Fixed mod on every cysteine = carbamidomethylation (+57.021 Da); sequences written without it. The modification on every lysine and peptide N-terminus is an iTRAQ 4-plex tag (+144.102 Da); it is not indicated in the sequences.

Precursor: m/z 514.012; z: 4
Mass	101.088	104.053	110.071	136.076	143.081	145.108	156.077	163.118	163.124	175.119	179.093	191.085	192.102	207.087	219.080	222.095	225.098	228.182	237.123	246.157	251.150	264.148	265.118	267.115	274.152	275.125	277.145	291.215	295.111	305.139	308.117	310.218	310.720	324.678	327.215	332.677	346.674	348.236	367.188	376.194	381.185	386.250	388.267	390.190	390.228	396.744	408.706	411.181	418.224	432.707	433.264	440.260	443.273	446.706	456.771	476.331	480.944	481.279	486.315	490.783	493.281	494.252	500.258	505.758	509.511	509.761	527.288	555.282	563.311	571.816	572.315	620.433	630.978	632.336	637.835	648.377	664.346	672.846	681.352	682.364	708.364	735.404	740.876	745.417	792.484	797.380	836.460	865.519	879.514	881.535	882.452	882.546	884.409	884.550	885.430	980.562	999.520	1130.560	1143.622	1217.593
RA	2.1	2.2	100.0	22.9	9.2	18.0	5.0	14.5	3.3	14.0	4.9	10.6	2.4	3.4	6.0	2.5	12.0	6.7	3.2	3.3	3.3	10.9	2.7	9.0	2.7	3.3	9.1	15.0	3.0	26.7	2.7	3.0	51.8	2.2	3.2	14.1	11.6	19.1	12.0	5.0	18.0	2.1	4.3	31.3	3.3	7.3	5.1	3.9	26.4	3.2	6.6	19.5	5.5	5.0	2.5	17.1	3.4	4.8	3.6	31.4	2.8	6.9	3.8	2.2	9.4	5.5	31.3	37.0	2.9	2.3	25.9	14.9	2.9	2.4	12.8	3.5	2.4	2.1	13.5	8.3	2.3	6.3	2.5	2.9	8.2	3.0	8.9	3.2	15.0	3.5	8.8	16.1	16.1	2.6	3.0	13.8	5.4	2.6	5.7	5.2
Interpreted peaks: [(110.07, "H immonium"), (310.72, "y3++"), (555.28, "b3"), (490.78, "y7++"), (390.19, "b5++"), (527.29, "a3"), (305.14, "b1"), (418.22, "b2"), (572.32, "y8++"), (136.08, "Y immonium"), (440.26, "y6++"), (348.24, "y2"), (381.19, "b5-H2O++"), (145.11, "intact tag"), (291.22, "y1"), (879.51, "y6"), (620.43, "y3"), (980.56, "y7"), (681.35, "y10++"), (637.84, "y9++"), (225.10, "internal HS"), (346.67, "b4++"), (191.09, "internal SM-CO"), (509.51, "p-H2O++++"), (277.15, "a1"), (267.12, "internal MY-CO"), (792.48, "y5"), (396.74, "y5++"), (219.08, "internal SM"), (1143.62, "y8"), (509.76, "p-NH3++++"), (446.71, "b6-H2O++"), (500.26, "y11+++"), (207.09, "internal HS-H2O"), (251.15, "internal LH"), (275.13, "internal HH"), (390.23, "a2"), (237.12, "internal YT-CO"), (295.11, "internal MY"), (563.31, "y8-H2O++"), (265.12, "internal YT"), (740.88, "y11-H2O++"), (104.05, "M immonium")]
Ranked matches:
1. CLHHSMYTSGDKGK [confident, 99%]
Chemical formula: C79[13C]9H141N24[15N]3O25S2
Calculated monoisotopic mass: 2052.0246 Da
Share of listed intensity explained: 69%
Bond coverage: 12 of 13
Taxon: Mus musculus
Observed mass: 2052.019 Da

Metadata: The sample is from Mus musculus. Sample conditions: material: sperm; itraq mix: Cmtm4 knockout and wild type. Enzyme used for proteolysis: trypsin. Data were collected on Q Exactive.